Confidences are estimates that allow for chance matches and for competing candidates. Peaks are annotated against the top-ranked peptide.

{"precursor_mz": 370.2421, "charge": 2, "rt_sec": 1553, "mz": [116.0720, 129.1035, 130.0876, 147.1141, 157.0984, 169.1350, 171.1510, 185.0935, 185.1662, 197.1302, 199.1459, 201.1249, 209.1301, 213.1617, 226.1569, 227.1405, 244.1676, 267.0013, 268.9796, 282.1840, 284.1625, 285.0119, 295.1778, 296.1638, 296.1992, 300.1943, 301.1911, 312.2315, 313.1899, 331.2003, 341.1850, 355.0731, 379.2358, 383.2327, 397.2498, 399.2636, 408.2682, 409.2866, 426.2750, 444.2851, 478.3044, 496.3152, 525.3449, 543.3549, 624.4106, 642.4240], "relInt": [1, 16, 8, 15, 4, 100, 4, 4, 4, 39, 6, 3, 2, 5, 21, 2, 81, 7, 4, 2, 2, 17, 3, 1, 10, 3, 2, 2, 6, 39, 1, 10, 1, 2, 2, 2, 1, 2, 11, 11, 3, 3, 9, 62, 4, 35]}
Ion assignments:
y1 +K 147.1141
y2 +P 244.1676
y3 +S 331.2003
y4 +L 444.2851
y5 +V 543.3549
y6 +V 642.4240
b2 +PV 197.1302
b3 +V 296.1992
b4 +L 409.2866
b5 +S 496.3152
y1-H2O 129.1035
y1-NH3 130.0876
y2-H2O 226.1569
y2-NH3 227.1405
y3-H2O 313.1899
y4-H2O 426.2750
y5-H2O 525.3449
y6-H2O 624.4106
b5-H2O 478.3044
a2 169.1350
internal SP-CO 157.0984
internal VV-CO 171.1510
internal SP 185.0935
internal VL-CO 185.1662
internal VV 199.1459
internal LS 201.1249
internal VL 213.1617
internal VLS-H2O 282.1840
internal VLS 300.1943
internal VVL 312.2315
internal VLSP 397.2498
internal VVLS 399.2636
Best hit: PVVLSPK
Probability: 0.99
Modified residues: none | Formula: C35H62N8O9 | Theoretical neutral mass: 738.4640 Da | Protein match: Inosine-5'-monophosphate dehydrogenase 2 (IMPDH2, P12268) | Organism: Homo sapiens | Observed mass: 738.470 Da

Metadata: Derived from Homo sapiens. Spectra were acquired by HCD fragmentation.